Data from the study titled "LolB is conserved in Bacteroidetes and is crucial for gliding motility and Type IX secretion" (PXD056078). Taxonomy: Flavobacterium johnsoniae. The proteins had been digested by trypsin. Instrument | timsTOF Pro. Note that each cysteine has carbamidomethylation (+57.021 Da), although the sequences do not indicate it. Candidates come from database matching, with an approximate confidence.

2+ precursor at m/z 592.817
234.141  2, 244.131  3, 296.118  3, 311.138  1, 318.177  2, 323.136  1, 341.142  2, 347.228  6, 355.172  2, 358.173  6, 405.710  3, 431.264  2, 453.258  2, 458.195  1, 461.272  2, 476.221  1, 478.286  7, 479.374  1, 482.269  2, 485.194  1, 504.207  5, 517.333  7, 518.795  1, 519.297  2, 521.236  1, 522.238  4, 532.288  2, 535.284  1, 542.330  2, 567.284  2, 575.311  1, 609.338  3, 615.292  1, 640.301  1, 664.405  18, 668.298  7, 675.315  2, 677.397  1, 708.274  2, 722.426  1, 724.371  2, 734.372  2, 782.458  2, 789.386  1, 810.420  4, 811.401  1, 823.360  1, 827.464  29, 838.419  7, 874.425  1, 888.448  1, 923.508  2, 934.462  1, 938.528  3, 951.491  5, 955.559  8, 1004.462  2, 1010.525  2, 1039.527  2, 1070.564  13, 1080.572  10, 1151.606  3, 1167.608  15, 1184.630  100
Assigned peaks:
mz,ion
234.141,y2
347.228,y3
517.333,y5
664.405,y6
827.464,y7
955.559,y8
478.286,y8^2+
358.173,b3
521.236,b4
668.298,b5
838.419,b7
951.491,b8
938.528,y8-NH3
341.142,b3-NH3
504.207,b4-NH3
934.462,b8-NH3
1184.630,parent
431.264,FGII internal
Candidate peptides:
#1 NDKYFGIISK	almost certain
Modifications: none; Share of listed intensity explained: 65%; Protein match: Chloride channel protein, CIC family (SAMN05444388_11427, A0A1M5UKB4); Species: Flavobacterium johnsoniae; Residues whose order the peaks leave open: N1-D2, G6-I7, S9-K10